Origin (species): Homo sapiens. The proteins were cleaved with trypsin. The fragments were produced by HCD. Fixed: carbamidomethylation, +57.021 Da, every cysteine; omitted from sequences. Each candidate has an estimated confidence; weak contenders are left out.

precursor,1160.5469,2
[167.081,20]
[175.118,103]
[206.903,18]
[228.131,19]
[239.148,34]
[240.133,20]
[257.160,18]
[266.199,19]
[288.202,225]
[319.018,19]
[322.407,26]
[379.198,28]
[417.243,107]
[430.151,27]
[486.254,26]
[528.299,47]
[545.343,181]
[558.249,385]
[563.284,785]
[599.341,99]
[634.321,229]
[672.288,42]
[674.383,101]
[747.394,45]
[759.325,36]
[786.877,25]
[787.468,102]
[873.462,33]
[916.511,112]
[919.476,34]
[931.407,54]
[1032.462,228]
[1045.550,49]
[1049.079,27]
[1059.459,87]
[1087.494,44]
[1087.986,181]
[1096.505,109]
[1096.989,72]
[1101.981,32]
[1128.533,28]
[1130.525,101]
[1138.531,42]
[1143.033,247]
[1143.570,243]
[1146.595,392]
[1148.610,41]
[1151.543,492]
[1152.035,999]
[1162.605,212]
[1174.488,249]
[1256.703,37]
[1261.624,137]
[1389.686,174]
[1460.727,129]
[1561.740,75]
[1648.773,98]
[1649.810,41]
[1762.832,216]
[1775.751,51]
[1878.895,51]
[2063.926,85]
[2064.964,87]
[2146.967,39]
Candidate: KQGEDNSTAQDTEELEKEIR (almost certain)
Modified residues: none | Chemical formula: C93H154N28O41 | Mass error: -1.5 ppm | Neutral mass: 2319.079 Da | Order taken from the database: G3-D5
Peaks accounted for:
[167.081,20] <none>
[175.118,103] <y1>
[206.903,18] <none>
[228.131,19] <none>
[239.148,34] <b2-H2O>
[240.133,20] <b2-NH3>
[257.160,18] <b2>
[266.199,19] <none>
[288.202,225] <y2>
[319.018,19] <none>
[322.407,26] <none>
[379.198,28] <none>
[417.243,107] <y3>
[430.151,27] <none>
[486.254,26] <none>
[528.299,47] <none>
[545.343,181] <y4>
[558.249,385] <b5>
[563.284,785] <none>
[599.341,99] <none>
[634.321,229] <none>
[672.288,42] <b6>
[674.383,101] <y5>
[747.394,45] <none>
[759.325,36] <b7>
[786.877,25] <none>
[787.468,102] <y6>
[873.462,33] <none>
[916.511,112] <y7>
[919.476,34] <none>
[931.407,54] <b9>
[1032.462,228] <y18^2>
[1045.550,49] <y8>
[1049.079,27] <none>
[1059.459,87] <b10>
[1087.494,44] <y19-H2O^2>
[1087.986,181] <y19-NH3^2>
[1096.505,109] <y19^2>
[1096.989,72] <none>
[1101.981,32] <none>
[1128.533,28] <none>
[1130.525,101] <none>
[1138.531,42] <none>
[1143.033,247] <none>
[1143.570,243] <none>
[1146.595,392] <y9>
[1148.610,41] <none>
[1151.543,492] <p-H2O^2>
[1152.035,999] <p-NH3^2>
[1162.605,212] <none>
[1174.488,249] <b11>
[1256.703,37] <none>
[1261.624,137] <y10>
[1389.686,174] <y11>
[1460.727,129] <y12>
[1561.740,75] <y13>
[1648.773,98] <y14>
[1649.810,41] <none>
[1762.832,216] <y15>
[1775.751,51] <b16>
[1878.895,51] <none>
[2063.926,85] <y18>
[2064.964,87] <none>
[2146.967,39] <none>